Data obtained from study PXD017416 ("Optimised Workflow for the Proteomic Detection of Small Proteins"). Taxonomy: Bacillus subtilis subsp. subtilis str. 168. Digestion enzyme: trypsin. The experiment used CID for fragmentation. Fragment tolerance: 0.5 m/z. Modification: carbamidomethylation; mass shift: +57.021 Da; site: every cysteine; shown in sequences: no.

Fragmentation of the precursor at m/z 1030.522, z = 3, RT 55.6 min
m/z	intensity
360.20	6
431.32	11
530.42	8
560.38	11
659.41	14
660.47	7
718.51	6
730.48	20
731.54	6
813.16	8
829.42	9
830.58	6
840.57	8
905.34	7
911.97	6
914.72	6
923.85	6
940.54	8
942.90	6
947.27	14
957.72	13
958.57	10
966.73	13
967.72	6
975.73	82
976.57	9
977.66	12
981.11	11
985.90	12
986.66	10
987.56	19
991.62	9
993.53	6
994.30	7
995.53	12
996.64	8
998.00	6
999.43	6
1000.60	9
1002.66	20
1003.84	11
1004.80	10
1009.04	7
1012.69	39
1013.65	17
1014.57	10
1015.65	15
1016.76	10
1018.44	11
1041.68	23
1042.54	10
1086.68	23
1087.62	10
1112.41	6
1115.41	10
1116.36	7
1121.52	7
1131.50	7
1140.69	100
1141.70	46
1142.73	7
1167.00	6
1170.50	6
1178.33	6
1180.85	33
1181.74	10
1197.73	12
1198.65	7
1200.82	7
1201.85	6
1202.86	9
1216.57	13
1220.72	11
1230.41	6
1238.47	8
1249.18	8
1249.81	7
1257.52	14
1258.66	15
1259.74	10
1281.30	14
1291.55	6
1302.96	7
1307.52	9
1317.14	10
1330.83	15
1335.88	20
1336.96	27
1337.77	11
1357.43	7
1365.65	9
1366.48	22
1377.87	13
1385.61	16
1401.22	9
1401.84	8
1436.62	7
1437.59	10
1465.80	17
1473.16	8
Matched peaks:
- 360.20: y4
- 431.32: y5
- 530.42: y6
- 659.41: y7
- 730.48: y8
- 829.42: y9
- 957.72: y10
- 1086.68: y11
- 1249.81: y12
- 1465.80: y14
- 947.27: y18^2
- 975.73: y19^2
- 1041.68: b9
- 1140.69: b10
- 1197.73: b11
- 813.16: b15^2
- 1002.66: b18^2
- 1180.85: b21^2
- 1365.65: b25^2
- 1401.22: b26^2
- 940.54: y10-17
- 911.97: b17-18^2
- 993.53: b18-18^2
- 660.47: y7+i
- 731.54: y8+i
- 830.58: y9+i
- 958.57: y10+i
- 1042.54: b9+i
- 1087.62: y11+i
- 1141.70: b10+i
- 1198.65: b11+i
Leading candidate: [+26.0157]-IGDGQQRFIVGPCAVESYEQVAEVAAAAK
Chance of being right: 50%
Not ruled out: none of these (50%)